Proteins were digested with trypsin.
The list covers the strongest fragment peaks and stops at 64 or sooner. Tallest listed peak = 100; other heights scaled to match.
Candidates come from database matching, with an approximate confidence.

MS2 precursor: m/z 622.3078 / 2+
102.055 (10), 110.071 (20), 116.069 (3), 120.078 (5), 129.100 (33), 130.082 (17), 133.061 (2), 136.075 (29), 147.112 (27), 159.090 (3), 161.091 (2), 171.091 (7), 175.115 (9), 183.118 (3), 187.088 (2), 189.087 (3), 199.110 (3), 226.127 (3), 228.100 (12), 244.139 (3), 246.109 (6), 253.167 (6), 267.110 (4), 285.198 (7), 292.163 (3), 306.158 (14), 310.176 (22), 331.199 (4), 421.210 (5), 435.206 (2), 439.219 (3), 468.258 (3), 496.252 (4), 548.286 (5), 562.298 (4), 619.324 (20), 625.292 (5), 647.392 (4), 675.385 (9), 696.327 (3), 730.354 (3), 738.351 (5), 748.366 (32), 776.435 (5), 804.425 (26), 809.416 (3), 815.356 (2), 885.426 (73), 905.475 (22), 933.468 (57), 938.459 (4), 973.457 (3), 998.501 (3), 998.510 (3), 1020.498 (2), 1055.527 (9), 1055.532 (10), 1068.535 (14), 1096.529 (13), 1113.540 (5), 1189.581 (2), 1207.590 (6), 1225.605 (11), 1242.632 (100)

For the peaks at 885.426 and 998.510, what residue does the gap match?
Observed difference: 113.084. Matching residue: leucine or isoleucine (L/I). Residue mass: 113.084.

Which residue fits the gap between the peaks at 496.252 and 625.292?
Measured gap 129.040 versus residue mass 129.043: a match to glutamate (E).

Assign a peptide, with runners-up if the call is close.
STGIHEALEMR, probability 99%

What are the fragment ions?
885.43 y7, 748.37 y6, 110.07 imm H, 619.32 y5, 306.16 y2, 228.10 b3-H2O, 102.06 imm E, 1055.53 y9, 246.11 b3, 548.29 y4, 625.29 b6, 496.25 b5, 938.46 b9, 189.09 b2, 468.26 a5, 730.35 y6-H2O, 696.33 b7, 809.42 b8, 998.51 y8, 161.09 a2, 435.21 y3

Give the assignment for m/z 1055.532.
The peak at m/z 1055.532 is the ion y9, which here means the last 9 residues (GIHEALEMR), charge 1+.

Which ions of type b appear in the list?
b2, b3, b5, b6, b7, b8 and b9.

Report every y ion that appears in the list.
y2, y3, y4, y5, y6, y7, y8 and y9.

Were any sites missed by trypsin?
No, none.